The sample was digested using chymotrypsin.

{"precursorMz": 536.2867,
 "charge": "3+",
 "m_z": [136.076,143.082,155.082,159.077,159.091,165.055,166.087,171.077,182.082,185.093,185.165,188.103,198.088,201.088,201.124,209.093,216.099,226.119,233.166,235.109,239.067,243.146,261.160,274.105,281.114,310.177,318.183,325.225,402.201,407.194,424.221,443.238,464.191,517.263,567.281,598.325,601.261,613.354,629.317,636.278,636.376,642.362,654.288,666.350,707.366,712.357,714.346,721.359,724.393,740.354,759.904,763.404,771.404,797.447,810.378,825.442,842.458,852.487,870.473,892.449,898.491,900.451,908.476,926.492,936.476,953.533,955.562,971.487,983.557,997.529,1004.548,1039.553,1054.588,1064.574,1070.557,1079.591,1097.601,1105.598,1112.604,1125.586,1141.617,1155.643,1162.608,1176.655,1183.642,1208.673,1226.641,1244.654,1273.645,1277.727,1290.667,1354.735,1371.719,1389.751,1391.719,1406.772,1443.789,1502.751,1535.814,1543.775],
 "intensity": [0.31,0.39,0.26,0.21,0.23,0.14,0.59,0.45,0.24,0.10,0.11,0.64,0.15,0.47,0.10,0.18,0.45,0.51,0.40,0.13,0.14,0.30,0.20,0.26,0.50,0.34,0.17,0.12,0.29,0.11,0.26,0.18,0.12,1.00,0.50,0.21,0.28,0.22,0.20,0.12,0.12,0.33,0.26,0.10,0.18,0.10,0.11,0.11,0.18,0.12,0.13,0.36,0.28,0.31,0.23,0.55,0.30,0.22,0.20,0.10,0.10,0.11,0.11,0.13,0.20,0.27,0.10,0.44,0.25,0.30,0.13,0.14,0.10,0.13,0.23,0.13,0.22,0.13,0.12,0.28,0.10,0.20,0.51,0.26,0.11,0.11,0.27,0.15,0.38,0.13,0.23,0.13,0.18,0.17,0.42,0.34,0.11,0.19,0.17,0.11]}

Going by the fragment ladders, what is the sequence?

Converting the precursor at m/z 536.2867 (3+) to neutral mass gives 1605.838 Da.

y ions: C-terminus first, starting mass water plus a proton (19.018):
y1 182.082: +163.064 = Y
y2 310.177: +128.095 = K
y3 424.221: +114.044 = N
y5 636.376: +212.155 = a gap consistent with L/I + V
y? 1277.727: +641.351 = a stretch of undetermined residues
y? 1406.772: +129.045 = E
y? 1535.814: +129.042 = E
What is left from the last y ion to MH+: 71.03 = A

From the N-terminus, the b series, with one proton (1.007) as its origin:
b2 201.088: +200.081 = a gap consistent with A + E
b? 601.261: +400.173 = a stretch of undetermined residues
b? 714.346: +113.085 = L/I
b? 971.487: +257.141 = a gap consistent with E + K, or R + T
b? 1070.557: +99.070 = V
b? 1183.642: +113.085 = L/I
End of the b ladder to MH+ - H2O: 405.19 = a stretch of undetermined residues

Given the precursor mass, the b ion at 601.261 and the y ion at 1277.727 break bonds that are 271.14 apart: a gap consistent with D + R

Result: AEE(271.14 Da)L(257.141 Da)VLNKY, incomplete where a mass is shown. L is written for L/I.

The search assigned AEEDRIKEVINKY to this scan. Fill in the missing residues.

271.14 = DR (calculated 271.128)
257.141 = KE (calculated 257.138)
The whole peptide comes to 1605.836 Da, against 1605.838 measured.

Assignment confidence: 99%
Peak labels:
y1 +Y	182.082
y2 +K	310.177
y3 +N	424.221
y5 +VI	636.376
y10	1277.727
y11 +E	1406.772
y12 +E	1535.814
b2 +AE	201.088
b5 +EDR	601.261
b6 +I	714.346
b8 +KE	971.487
b9 +V	1070.557
b10 +I	1183.642
y3-NH3	407.194
y11-NH3	1389.751
y12-NH3(2+)	759.904
a10	1155.643
imm(Y)	136.076